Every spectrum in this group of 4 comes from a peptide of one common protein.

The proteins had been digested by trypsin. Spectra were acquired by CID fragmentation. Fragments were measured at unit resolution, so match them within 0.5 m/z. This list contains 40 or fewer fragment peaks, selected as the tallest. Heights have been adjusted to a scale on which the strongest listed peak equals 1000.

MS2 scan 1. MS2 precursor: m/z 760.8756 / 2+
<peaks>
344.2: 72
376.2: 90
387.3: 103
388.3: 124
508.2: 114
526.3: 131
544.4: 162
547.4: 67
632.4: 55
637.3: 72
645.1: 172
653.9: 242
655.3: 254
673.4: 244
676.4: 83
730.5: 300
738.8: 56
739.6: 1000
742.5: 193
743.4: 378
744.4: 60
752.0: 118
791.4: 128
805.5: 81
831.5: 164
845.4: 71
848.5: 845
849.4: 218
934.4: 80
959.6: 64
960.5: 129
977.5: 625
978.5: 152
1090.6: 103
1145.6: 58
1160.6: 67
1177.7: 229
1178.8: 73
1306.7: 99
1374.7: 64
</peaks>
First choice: TLESLEGDEK[Carbamyl]TGAK
Probability correct: 0.90
Runners-up: none
Fragment assignments:
376.2  y4
547.4  y5
676.4  y6
791.4  y7
848.5  y8
977.5  y9
1090.6  y10
1177.7  y11
1306.7  y12
653.9  y12 2+
344.2  b3
544.4  b5
673.4  b6
730.5  b7
845.4  b8
1145.6  b10
1374.7  b13
387.3  y7-H2O 2+
831.5  y8-NH3
959.6  y9-H2O
960.5  y9-NH3
1160.6  y11-NH3
645.1  y12-H2O 2+
526.3  b5-H2O
655.3  b6-H2O
752.0  precursor-H2O 2+
849.4  y8 13C
978.5  y9 13C
1178.8  y11 13C

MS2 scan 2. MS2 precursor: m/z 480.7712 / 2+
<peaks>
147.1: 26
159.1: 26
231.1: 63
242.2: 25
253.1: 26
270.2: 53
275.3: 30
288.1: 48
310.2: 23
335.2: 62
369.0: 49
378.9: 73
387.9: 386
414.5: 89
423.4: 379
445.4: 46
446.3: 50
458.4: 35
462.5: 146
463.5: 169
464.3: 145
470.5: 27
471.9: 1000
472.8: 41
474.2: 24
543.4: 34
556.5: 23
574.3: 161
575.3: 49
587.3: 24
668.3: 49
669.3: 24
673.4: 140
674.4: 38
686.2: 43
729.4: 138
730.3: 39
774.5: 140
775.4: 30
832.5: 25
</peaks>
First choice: DATVEAVKK
Probability correct: 0.99
Runners-up: none
Fragment assignments:
147.1  y1
275.3  y2
445.4  y4
574.3  y5
673.4  y6
774.5  y7
387.9  y7 2+
423.4  y8 2+
288.1  b3
587.3  b6
686.2  b7
556.5  y5-H2O
414.5  y8-H2O 2+
270.2  b3-H2O
668.3  b7-H2O
159.1  a2
471.9  precursor-H2O 2+
575.3  y5 13C
669.3  b7-H2O 13C
674.4  y6 13C
775.4  y7 13C

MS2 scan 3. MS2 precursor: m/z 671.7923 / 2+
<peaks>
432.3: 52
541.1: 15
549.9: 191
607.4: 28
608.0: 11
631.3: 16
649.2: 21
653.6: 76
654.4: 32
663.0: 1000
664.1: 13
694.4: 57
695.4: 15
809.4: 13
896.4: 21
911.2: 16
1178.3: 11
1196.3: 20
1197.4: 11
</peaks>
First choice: EDTTSDFDREK
Probability correct: 0.99
Runners-up: none
Fragment assignments:
432.3  y3
694.4  y5
896.4  y7
549.9  y9 2+
607.4  y10 2+
649.2  b6
663.0  precursor-H2O 2+
695.4  y5 13C

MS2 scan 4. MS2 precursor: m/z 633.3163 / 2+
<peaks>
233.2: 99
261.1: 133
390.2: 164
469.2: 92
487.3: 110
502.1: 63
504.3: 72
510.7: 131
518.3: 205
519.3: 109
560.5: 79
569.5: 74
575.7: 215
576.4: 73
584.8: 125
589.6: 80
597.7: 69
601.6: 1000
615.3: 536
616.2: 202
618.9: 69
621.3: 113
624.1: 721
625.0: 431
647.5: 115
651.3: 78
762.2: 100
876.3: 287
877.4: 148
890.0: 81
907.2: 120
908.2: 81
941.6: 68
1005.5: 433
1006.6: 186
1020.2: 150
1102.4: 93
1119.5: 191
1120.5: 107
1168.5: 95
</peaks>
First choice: PYENM[Oxidation]GAQLVK
Probability correct: 0.99
Runners-up: none
Fragment assignments:
487.3  y4
615.3  y6
876.3  y8
1005.5  y9
1168.5  y10
584.8  y10 2+
261.1  b2
390.2  b3
504.3  b4
651.3  b5
907.2  b8
1020.2  b9
1119.5  b10
469.2  y4-H2O
1102.4  b10-NH3
233.2  a2
762.2  y7 or b7-NH3
624.1  precursor-H2O 2+
616.2  y6 13C
877.4  y8 13C
908.2  b8 13C
1006.6  y9 13C
1120.5  b10 13C

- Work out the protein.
  Chaperonin GroEL (groEL, A0A1M5YVS5, Butyrivibrio fibrisolvens).

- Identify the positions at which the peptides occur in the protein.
  PYENMGAQLVK (64-74), DATVEAVKK (124-132), EDTTSDFDREK (352-362), TLESLEGDEKTGAK (427-440).

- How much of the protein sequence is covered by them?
  In residues: 45 of 538, or 8%.